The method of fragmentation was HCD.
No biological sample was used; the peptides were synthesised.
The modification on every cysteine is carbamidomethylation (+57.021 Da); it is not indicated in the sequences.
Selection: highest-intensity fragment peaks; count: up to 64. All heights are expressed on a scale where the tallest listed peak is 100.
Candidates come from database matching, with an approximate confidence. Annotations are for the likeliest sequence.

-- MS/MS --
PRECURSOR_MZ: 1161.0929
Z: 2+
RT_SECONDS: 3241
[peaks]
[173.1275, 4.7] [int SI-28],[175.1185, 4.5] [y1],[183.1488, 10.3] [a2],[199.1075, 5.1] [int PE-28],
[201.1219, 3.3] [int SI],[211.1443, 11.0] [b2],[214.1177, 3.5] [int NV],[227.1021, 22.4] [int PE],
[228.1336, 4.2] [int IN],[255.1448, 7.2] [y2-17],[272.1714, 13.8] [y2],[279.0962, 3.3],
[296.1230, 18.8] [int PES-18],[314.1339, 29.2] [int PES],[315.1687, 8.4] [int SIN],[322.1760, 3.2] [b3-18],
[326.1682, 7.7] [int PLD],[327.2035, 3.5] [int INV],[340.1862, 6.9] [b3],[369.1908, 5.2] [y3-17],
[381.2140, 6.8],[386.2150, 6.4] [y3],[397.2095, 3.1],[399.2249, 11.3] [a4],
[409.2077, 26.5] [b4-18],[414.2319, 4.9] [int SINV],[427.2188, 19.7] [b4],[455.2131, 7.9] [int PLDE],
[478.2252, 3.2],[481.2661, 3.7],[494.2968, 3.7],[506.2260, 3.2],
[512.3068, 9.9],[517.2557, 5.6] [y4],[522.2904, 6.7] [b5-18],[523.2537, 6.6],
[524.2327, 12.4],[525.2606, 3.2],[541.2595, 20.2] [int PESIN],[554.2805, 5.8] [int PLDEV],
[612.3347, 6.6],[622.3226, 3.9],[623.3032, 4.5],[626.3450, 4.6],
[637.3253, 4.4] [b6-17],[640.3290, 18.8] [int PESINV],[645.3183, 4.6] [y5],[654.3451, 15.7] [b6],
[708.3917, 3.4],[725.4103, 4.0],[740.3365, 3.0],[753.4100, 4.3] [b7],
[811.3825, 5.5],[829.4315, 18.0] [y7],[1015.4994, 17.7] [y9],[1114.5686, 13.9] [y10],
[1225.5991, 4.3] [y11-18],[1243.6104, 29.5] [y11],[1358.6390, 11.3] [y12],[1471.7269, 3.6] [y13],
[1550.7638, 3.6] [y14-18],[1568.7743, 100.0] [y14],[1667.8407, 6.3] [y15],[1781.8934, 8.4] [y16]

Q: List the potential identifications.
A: IPESINVPLDEVGEALQMNPR (prob. 99%)

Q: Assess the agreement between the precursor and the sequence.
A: The error is -0.9 ppm relative to the theoretical m/z of 1161.0939.

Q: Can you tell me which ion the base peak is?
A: Identity of m/z 1568.7743: y14 - the last 14 residues (PLDEVGEALQMNPR), charge 1+.